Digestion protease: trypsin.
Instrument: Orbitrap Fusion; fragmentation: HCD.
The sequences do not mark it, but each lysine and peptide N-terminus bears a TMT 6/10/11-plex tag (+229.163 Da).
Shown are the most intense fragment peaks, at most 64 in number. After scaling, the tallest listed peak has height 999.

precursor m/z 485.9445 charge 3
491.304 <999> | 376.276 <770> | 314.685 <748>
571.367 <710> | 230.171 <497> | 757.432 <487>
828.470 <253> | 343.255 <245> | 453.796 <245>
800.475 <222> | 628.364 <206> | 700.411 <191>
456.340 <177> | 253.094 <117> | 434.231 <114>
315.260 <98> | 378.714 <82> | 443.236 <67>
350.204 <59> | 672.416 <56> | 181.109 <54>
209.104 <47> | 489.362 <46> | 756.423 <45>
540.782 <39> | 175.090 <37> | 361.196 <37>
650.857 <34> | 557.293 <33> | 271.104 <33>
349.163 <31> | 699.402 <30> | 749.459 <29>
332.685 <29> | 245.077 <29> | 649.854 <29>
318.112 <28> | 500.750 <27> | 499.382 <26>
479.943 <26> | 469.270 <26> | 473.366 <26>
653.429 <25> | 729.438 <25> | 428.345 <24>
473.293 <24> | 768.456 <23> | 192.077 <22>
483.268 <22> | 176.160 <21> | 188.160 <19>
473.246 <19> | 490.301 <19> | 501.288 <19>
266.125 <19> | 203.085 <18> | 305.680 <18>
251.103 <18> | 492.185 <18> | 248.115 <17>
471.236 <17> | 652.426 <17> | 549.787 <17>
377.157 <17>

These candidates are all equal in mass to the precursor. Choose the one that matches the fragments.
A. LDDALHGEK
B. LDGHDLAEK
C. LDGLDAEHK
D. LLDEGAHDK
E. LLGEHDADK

Answer: D, LLDEGAHDK.

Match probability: 99%
Fragment assignments: internal AH-CO 181.11, internal AH 209.10, tag ion 230.17, internal DE 245.08, internal HD 253.09, internal GAH 266.13, y3-H2O(2+) 305.68, y3(2+) 314.69, a1 315.26, b1 343.26, y4(2+) 350.20, y1 376.28, y5(2+) 378.71, a2 428.35, y6-H2O(2+) 434.23, y6(2+) 443.24, b2 456.34, y2-H2O 473.29, p-H2O(3+) 479.94, b7(2+) 483.27, y2 491.30, y7(2+) 500.75, b8(2+) 540.78, y8(2+) 557.29, b3 571.37, y3 628.36, a4 672.42, y4 699.40, b4 700.41, a5 729.44, y5 756.42, b5 757.43, a6 800.48, b6 828.47